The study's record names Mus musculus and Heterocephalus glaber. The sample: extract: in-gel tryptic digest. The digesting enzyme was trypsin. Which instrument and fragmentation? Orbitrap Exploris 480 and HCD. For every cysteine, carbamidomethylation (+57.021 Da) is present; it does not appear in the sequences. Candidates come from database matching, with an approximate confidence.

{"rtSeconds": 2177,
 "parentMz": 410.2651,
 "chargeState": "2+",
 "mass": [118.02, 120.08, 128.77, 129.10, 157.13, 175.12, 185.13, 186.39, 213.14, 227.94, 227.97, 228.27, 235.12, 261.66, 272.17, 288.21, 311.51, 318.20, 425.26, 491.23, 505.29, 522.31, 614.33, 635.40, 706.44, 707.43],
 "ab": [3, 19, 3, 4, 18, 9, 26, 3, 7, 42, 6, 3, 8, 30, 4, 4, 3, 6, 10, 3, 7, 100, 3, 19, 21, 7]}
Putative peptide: LALPHLR
ID confidence: confident
PTMs: none; Error: +3.6 ppm; Explained intensity: 70%; Backbone bonds with an ion: 6 of 6; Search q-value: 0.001; Measured neutral mass: 818.516 Da; Order not fixed by the main ion series: none
Fragment annotation: a2 (157.13), y1 (175.12), b2 (185.13), int. PH (235.12), y4^2 (261.66), y2 (288.21), y5^2 (318.20), y3 (425.26), y4-NH3 (505.29), y4 (522.31), y5 (635.40), y6 (706.44)